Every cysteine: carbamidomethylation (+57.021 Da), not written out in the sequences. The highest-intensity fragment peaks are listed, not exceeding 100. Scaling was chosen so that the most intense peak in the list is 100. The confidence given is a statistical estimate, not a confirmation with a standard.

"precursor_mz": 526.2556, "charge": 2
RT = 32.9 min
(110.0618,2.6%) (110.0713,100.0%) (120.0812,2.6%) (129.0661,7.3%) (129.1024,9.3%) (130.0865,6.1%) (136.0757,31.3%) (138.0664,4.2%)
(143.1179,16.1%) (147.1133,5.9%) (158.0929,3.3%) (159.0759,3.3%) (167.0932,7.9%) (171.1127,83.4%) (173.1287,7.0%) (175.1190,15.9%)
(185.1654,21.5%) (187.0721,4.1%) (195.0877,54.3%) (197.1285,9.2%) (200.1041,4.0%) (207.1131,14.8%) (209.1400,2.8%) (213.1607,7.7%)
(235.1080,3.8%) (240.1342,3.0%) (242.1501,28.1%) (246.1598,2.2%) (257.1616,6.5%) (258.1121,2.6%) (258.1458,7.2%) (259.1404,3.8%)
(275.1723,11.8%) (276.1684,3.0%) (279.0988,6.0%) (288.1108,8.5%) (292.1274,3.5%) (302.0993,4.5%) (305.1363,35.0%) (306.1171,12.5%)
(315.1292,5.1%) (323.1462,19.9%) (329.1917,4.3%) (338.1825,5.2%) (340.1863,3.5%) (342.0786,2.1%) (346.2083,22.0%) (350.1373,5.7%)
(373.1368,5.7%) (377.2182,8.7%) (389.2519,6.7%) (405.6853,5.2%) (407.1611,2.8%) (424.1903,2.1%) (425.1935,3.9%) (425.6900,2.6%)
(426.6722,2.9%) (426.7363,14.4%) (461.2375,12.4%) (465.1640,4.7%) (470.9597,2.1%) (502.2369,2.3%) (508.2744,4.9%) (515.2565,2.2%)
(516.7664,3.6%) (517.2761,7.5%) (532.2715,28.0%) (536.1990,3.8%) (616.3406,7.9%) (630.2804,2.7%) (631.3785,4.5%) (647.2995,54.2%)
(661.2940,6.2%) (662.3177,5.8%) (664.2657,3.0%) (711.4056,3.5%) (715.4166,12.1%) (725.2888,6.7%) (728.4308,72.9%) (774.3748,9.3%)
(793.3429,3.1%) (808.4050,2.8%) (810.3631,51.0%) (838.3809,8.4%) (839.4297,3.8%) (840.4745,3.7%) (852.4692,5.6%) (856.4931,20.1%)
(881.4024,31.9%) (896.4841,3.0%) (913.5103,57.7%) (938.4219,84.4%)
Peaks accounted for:
ion	m/z
y9	938.4219
b2	171.1127
y6	647.2995
y7	810.3631
y8	881.4024
Y immonium	136.0757
b3	242.1501
y5	532.2715
y3	346.2083
a2	143.1179
y4	461.2375
y2	275.1723
y1-H2O	129.1024
y2-NH3	258.1458
y2-H2O	257.1616
y1-NH3	130.0865
y1	147.1133
int. DADA	373.1368
int. AYD	350.1373
y7++	405.6853
int. DAQ	315.1292
int. YDAD	465.1640
int. DAD	302.0993
int. GAY	292.1274
y7-NH3	793.3429
Proposed sequence: LGAYDADAQK, very strong, 99%
Calculated monoisotopic mass: 1050.4982 Da | Precursor error: -1.5 ppm | Share of listed intensity explained: 43% | Bond coverage: 9 of 9 | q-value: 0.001 | Organism: Ramazzottius varieornatus | Precursor neutral mass: 1050.497 Da | Order not fixed by the main ion series: none
Looks chimeric with: HGQPLELTR (2+, m/z 525.79): y1 175.1190, b2 195.0877, y2 276.1684, b3 323.1462, y3 389.2519, y5 631.3785, y6 728.4308, y7 856.4931, y8 913.5103

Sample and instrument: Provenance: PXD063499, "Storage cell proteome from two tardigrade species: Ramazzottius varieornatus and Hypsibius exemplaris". Species listed for the study: Ramazzottius varieornatus and Hypsibius exemplaris. Sample conditions: material: storage cells; treatment: starved 48 h. Protein cleavage by trypsin. MS instrument: Orbitrap Exploris 480 | fragmentation: HCD.